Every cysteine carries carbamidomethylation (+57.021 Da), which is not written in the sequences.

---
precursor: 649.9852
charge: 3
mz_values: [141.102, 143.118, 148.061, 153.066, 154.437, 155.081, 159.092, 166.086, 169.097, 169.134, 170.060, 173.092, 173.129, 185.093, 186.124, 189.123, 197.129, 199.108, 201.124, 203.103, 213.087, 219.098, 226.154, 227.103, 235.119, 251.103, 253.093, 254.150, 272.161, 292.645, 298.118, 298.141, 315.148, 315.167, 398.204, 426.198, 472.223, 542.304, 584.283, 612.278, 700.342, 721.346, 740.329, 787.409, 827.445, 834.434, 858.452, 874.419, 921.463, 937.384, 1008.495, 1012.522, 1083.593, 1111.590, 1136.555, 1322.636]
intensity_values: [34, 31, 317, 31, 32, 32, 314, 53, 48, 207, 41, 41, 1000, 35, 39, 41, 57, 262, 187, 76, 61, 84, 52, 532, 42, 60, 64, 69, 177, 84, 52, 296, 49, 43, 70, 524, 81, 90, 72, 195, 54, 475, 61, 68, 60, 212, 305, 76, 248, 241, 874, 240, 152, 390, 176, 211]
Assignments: 148.061 -> y1, 219.098 -> y2, 721.346 -> y7, 834.434 -> y8, 921.463 -> y9, 1008.495 -> y10, 1136.555 -> y11, 1322.636 -> y12, 874.419 -> y16++, 201.124 -> b2, 173.129 -> a2, 199.108 -> internal PE-CO, 227.103 -> internal PE, 254.150 -> internal SLA-H2O, 272.161 -> internal SLA, 298.141 -> internal PEA, 315.148 -> internal QW, 426.198 -> internal PEAQ, 612.278 -> internal PEAQW, 159.092 -> imm W
Peptide: SIPEAQWQSSLARTSSAE
Confidence: secure, 99%
Modified residues: none
Elemental formula: C82H130N24O31
Theoretical neutral mass: 1946.9334 Da
Share of listed intensity explained: 67%
From protein: Fatty acid synthase (Fasn, P19096)
Species: Mus musculus
Observed mass: 1946.934 Da
Order not fixed by the main ion series: S1-I2, P3-Q6, A12-S16

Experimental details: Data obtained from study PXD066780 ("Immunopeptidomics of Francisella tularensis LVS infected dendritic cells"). MHC-II (I-Ab) complexes were immunoprecipitated with Y-3P antibody, acid-eluted and cleaned by SCX and C18 solid-phase extraction. Bacterial pellets were lysed in SDC and digested with Lys-C/trypsin. Nano-LC C18 reversed phase with positive-mode HCD DDA on a Q Exactive. Enzyme field: none; sample not digested. Data were collected on Q Exactive.